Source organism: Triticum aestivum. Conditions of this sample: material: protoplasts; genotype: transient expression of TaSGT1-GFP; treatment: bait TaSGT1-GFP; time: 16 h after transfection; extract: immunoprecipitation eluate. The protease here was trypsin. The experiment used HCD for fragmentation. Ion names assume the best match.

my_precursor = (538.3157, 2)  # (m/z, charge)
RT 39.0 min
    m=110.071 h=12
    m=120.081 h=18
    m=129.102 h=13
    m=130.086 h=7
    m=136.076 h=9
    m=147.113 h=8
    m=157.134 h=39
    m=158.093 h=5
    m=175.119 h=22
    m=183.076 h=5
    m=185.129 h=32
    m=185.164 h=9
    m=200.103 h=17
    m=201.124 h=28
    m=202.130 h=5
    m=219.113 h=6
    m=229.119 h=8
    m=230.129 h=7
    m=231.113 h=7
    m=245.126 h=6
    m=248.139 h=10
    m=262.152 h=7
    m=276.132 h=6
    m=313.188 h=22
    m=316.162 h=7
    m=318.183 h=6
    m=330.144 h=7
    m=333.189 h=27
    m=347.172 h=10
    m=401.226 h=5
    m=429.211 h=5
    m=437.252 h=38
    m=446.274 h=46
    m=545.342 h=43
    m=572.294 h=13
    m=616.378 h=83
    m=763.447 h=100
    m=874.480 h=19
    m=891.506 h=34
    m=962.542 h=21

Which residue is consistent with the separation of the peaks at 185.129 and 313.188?
gap=128.059; residue=glutamine (Q); residue mass=128.059

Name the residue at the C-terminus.
Arginine, written R.

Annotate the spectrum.
120.081 -> immonium F | 157.134 -> a2 | 158.093 -> y1-NH3 | 175.119 -> y1 | 185.129 -> b2 | 200.103 -> int AQ | 219.113 -> int FA | 245.126 -> y2-NH3 | 248.139 -> int QF-CO | 262.152 -> y2 | 276.132 -> int QF | 313.188 -> b3 | 316.162 -> y3-NH3 | 318.183 -> int FAV | 333.189 -> y3 | 347.172 -> int AQF | 437.252 -> y8-H2O++ | 446.274 -> y4 | 545.342 -> y5 | 616.378 -> y6 | 763.447 -> y7 | 874.480 -> y8-NH3 | 891.506 -> y8 | 962.542 -> y9

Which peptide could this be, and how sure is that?
LAQFAVIASR (secure)

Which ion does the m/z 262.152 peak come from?
It is y2 at m/z 262.152: the last 2 residues (SR), charge 1+.

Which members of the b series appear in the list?
b2 and b3.

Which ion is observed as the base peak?
m/z: 763.447 | Ion: y7 | Description: the last 7 residues (FAVIASR), charge 1+